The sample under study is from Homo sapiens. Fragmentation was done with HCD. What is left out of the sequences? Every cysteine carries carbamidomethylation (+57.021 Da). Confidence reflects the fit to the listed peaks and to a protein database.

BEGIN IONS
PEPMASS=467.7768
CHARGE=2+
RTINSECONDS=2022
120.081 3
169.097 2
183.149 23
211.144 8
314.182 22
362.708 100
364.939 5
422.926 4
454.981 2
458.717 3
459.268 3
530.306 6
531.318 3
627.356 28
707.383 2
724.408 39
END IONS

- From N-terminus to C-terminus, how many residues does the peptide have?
  The peptide has 9 residues.

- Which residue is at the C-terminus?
  R, that is, arginine.

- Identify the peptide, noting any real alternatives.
  PIPPAVNAR, confident, 99%

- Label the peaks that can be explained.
  int PA = 169.097, a2 = 183.149, b2 = 211.144, y6++ = 314.182, y7++ = 362.708, y4 = 459.268, y5 = 530.306, y6 = 627.356, y7-NH3 = 707.383, y7 = 724.408

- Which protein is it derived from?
  Glutathione S-transferase kappa 1 (GSTK1, Q9Y2Q3), residues 217 to 225.

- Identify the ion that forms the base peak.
  The peak at m/z 362.708 comes from y7++, that is, the last 7 residues (PPAVNAR), charge 2+.

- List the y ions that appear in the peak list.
  y4, y5, y6 and y7.

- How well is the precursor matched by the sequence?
  m/z (calc) = 467.7771; error = -0.6 ppm.